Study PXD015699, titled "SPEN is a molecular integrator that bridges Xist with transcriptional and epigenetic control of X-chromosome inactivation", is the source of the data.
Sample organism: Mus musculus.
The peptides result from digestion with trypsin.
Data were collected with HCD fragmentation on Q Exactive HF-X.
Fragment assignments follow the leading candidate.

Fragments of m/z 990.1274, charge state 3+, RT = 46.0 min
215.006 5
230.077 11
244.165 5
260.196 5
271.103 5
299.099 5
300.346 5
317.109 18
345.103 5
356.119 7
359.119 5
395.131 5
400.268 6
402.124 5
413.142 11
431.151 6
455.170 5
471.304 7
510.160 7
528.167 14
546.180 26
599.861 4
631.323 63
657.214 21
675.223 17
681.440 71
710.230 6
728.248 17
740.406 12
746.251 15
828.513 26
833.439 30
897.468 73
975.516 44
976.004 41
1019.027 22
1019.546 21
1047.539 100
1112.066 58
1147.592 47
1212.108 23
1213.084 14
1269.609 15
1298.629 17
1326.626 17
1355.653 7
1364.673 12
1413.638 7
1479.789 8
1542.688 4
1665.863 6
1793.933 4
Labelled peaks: 244.165 is y2 | 400.268 is y3 | 471.304 is y4 | 681.440 is y6 | 828.513 is y7 | 1479.789 is y13 | 740.406 is y13²⁺ | 1665.863 is y15 | 833.439 is y15²⁺ | 1793.933 is y17 | 897.468 is y17²⁺ | 975.516 is y19²⁺ | 1019.027 is y20²⁺ | 1047.539 is y21²⁺ | 1112.066 is y22²⁺ | 1147.592 is y23²⁺ | 1212.108 is y24²⁺ | 1269.609 is y25²⁺ | 1326.626 is y27²⁺ | 317.109 is b4 | 431.151 is b6 | 546.180 is b7 | 675.223 is b8 | 746.251 is b9 | 299.099 is b4-H2O | 356.119 is b5-H2O | 413.142 is b6-H2O | 528.167 is b7-H2O | 657.214 is b8-H2O | 728.248 is b9-H2O | 230.077 is GGD internal | 345.103 is DGGD internal | 359.119 is GGDE internal
Plausible peptides:
- SGGDGGDEAEGSGVGAGEGETVQHFPLARPK | 0.99
Molecular formula: C123H190N38O48; Backbone bonds with an ion: 16 of 30; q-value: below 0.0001; From protein: Zinc finger and BTB domain containing 10 (Zbtb10, E9Q8X5); Residues: 203-233; Taxon: Mus musculus; Neutral mass: 2967.360 Da